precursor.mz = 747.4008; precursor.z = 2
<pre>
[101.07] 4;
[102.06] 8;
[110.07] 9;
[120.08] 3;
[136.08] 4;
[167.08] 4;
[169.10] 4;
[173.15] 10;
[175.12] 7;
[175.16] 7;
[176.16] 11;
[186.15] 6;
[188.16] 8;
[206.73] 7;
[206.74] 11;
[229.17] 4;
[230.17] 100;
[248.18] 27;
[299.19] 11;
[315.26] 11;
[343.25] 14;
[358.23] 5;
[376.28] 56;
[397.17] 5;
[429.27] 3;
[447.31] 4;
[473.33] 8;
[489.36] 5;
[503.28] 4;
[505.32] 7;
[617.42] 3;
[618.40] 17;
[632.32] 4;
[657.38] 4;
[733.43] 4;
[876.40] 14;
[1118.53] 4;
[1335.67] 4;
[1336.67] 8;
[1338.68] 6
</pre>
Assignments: y1 = 376.28, y2 = 505.32, y3 = 618.40, y4 = 733.43, b1 = 343.25, b2 = 503.28, b3 = 632.32, b5 = 876.40, b7 = 1118.53, a1 = 315.26, immonium E = 102.06, whole tag = 230.17
First choice: [+229.1629]-LC[+57.0215]EEDLEK[+229.1629] (confidence 99%)
Modified residues: a TMT 6/10/11-plex tag on the N-terminus, carbamidomethylation on C2 and a TMT 6/10/11-plex tag on K8 | Elemental formula: C58[13C]8H110N12[15N]2O22S | Error: +1.4 ppm | Intensity explained: 56% | Source protein: Zinc fingers and homeoboxes protein 2 (ZHX2, Q9Y6X8) | Species: Homo sapiens | Precursor neutral mass: 1492.787 Da | Stretches of unproven order: none

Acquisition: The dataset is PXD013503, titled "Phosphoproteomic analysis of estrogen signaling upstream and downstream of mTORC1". Species sampled: Homo sapiens. Sample conditions: strain: MCF-7; material: cells; mixed conditions: estrogen; estrogen plus rapamycin. Run on Q Exactive.